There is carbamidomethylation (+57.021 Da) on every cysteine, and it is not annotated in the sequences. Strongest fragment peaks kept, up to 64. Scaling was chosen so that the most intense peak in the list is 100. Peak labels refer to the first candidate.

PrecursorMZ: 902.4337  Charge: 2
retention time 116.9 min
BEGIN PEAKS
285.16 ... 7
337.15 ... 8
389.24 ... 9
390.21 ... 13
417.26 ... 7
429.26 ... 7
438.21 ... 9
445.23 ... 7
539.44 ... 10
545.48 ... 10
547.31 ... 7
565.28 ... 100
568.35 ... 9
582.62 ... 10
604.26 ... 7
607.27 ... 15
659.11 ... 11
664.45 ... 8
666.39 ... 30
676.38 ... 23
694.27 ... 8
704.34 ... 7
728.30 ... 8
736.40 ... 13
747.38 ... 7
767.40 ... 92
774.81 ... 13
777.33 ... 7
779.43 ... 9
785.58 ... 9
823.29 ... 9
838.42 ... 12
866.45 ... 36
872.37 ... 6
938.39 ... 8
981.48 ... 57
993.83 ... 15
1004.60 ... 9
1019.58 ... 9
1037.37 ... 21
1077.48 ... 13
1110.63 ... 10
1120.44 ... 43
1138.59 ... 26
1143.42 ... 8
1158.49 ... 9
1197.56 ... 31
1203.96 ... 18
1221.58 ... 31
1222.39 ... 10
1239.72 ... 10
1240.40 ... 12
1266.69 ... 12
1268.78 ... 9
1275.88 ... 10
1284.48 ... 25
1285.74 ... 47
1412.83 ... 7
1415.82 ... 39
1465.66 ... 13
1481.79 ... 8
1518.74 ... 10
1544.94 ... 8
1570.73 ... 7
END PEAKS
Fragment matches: b3 (389.24) | y5-18 (547.31) | y5 (565.28) | b5 (607.27) | y6 (666.39) | b6-18 (676.38) | b6 (694.27) | y7 (767.40) | b7 (823.29) | y8 (866.45) | b8 (938.39) | y9 (981.48) | b9 (1037.37) | y10 (1110.63) | b10-18 (1120.44) | b10 (1138.59) | y11 (1197.56) | b11-18 (1221.58) | b11-18 13C (1222.39) | y12 (1284.48) | y13 (1415.82) | b14 (1570.73)
Hits:
* FLQMSSEDVTTPAYSK, probability 99%
Mods: none
Monoisotopic mass: 1802.8397 Da
Error: +7.3 ppm
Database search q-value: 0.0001
Order taken from the database: F1-Q3, P12-Y14, S15-K16

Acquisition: Taxon: Leishmania donovani. The sample: strain: HU3; material: promastigote cells; time: mid-logarithmic growth phase; medium: RPMI with 10% fetal bovine serum and hemin. Digestion protease: trypsin. Run on LTQ Orbitrap Velos. Fragment tolerance: 0.5 m/z.